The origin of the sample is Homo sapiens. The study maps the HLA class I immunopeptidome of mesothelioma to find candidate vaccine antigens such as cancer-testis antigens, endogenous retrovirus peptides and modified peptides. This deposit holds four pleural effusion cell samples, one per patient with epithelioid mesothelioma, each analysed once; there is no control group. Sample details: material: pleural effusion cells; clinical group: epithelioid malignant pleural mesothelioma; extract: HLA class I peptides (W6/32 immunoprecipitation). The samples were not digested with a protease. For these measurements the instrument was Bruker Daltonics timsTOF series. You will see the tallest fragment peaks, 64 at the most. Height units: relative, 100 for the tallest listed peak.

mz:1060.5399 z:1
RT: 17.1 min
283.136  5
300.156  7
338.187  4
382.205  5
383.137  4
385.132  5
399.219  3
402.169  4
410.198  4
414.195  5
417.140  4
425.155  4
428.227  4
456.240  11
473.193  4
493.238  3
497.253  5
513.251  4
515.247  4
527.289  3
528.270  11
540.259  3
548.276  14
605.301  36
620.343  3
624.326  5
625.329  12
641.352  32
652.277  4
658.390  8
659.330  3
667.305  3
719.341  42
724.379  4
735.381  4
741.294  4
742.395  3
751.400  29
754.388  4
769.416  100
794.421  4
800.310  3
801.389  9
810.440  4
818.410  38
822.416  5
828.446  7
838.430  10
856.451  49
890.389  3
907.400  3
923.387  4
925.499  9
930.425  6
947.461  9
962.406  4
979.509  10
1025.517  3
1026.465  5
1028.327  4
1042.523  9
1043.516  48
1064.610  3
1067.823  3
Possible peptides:
  IEVNGKQSW, probability 99%
Modifications: none | Elemental formula: C47H73N13O15 | Matched intensity: 70% | Backbone bonds with an ion: 8 of 8 | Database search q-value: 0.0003 | From protein: Rho family-interacting cell polarization regulator 2 (RIPOR2, Q9Y4F9) | Observed mass: 1059.533 Da
Interpreted peaks:
m/z 769.416: b7
m/z 856.451: b8
m/z 1043.516: precursor-NH3
m/z 719.341: y6
m/z 818.410: y7
m/z 605.301: y5
m/z 641.352: b6
m/z 751.400: b7-H2O
m/z 548.276: y4
m/z 456.240: b4
m/z 838.430: b8-H2O
m/z 947.461: y8
m/z 801.389: y7-NH3
m/z 1042.523: precursor-H2O
m/z 828.446: a8
m/z 930.425: y8-NH3
m/z 624.326: b6-NH3
m/z 428.227: int NGKQ
m/z 402.169: y3-H2O
m/z 513.251: b5